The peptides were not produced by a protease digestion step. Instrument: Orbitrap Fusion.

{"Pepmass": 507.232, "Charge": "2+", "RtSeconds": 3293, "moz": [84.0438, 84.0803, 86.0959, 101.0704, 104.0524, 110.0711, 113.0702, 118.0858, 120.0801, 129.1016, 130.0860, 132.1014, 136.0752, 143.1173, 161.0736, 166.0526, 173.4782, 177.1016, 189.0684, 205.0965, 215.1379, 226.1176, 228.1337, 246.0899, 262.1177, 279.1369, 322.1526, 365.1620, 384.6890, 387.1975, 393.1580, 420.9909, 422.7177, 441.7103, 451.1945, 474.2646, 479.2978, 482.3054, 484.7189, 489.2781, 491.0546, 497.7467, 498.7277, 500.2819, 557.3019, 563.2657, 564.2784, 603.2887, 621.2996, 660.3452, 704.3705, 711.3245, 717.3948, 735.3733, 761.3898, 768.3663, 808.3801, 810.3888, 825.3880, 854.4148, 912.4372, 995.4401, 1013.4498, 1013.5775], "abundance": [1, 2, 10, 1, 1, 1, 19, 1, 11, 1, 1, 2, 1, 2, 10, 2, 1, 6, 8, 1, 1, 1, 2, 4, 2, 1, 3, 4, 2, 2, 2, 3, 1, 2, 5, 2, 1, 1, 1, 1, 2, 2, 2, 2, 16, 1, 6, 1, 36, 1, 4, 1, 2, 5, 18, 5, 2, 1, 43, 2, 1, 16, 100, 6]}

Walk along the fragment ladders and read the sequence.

Precursor (2+) at m/z 507.232: neutral mass 1012.449 Da.

y-ion ladder, read starting at the C-terminus, from H2O plus a proton (19.018):
y1 166.0526: +147.0348 = M(+15.99)
y2 322.1526: +156.1000 = R
y3 451.1945: +129.0419 = E
y4 564.2784: +113.0839 = L/I
y5 621.2996: +57.0212 = G
y6 768.3663: +147.0667 = F
y7 825.3880: +57.0217 = G
Spacing between the final y ion and MH+: 188.07 = a gap, perhaps G + M, or S + T

The b ions, taken from the N-terminus, build up from a proton (1.007):
b2 189.0684: +188.0611 = a gap, perhaps G + M, or S + T
b3 246.0899: +57.0215 = G
b4 393.1580: +147.0681 = F
b6 563.2657: +170.1077 = a gap, perhaps A + V, or G + L/I
Remainder from the last b ion to MH+ minus water: 432.18 = a stretch of undetermined residues

What the steps support is [188.0611 Da]GFGLERM[Oxidation]; they leave the rest open. Any L could be I.

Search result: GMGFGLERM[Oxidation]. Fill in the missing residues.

188.0611: GM, 188.062 by calculation
Peptide mass: 1012.447 Da (calculated).

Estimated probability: 0.99
Peak identities: {"84.0438": "Imm-E-H2O", "86.0959": "Imm-L/I", "104.0524": "Imm-M", "120.0801": "Imm-F", "161.0736": "a2+", "166.0526": "y1+", "189.0684": "b2+", "246.0899": "b3+", "262.1177": "int. GFG", "322.1526": "y2+", "365.1620": "a4+", "384.6890": "y6++", "387.1975": "y3-CH4SO+", "393.1580": "b4+", "451.1945": "y3+", "500.2819": "y4-CH4SO+", "557.3019": "y5-CH4SO+", "563.2657": "b6+", "564.2784": "y4+", "603.2887": "y5-H2O+", "621.2996": "y5+", "704.3705": "y6-CH4SO+", "761.3898": "y7-CH4SO+", "768.3663": "y6+", "825.3880": "y7+", "1013.4498": "prec+"}